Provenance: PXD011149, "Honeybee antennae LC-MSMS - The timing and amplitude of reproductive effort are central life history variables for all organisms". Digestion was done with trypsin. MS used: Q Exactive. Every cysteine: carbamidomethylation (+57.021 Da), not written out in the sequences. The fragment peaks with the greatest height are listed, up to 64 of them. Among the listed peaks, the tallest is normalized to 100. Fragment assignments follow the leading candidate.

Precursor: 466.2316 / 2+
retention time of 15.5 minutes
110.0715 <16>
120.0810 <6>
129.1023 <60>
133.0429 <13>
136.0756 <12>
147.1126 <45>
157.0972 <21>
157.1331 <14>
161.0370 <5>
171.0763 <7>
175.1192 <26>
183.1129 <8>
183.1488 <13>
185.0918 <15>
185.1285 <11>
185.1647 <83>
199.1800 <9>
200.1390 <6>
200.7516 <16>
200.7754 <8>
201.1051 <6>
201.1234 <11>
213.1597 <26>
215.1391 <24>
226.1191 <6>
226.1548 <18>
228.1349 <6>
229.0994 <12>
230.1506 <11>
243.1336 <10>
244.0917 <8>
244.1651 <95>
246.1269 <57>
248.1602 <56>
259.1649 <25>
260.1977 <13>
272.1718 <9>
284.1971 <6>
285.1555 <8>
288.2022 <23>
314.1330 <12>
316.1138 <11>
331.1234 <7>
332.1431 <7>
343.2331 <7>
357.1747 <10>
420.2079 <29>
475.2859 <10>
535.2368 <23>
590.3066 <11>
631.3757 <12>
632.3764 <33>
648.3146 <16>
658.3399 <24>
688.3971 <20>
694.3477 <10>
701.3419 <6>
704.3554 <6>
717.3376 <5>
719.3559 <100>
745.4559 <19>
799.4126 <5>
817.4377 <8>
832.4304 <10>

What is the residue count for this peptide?
8 amino acid residues.

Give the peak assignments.
147.1126: y1 +K
244.1651: y2 +P
343.2331: y3 +V
658.3399: y6 +AED
129.1023: y1-H2O
226.1548: y2-H2O
285.1555: y5-H2O 2+
133.0429: a1
246.1269: a2
316.1138: int. AED

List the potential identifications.
CLAEDVPK
Confidence: very high
Probable second peptide in the scan: VIALDGDTK (2+, m/z 466.26): b2 213.1597, y2 248.1602, b3 284.1971, y4 420.2079, y5 535.2368, y7 719.3559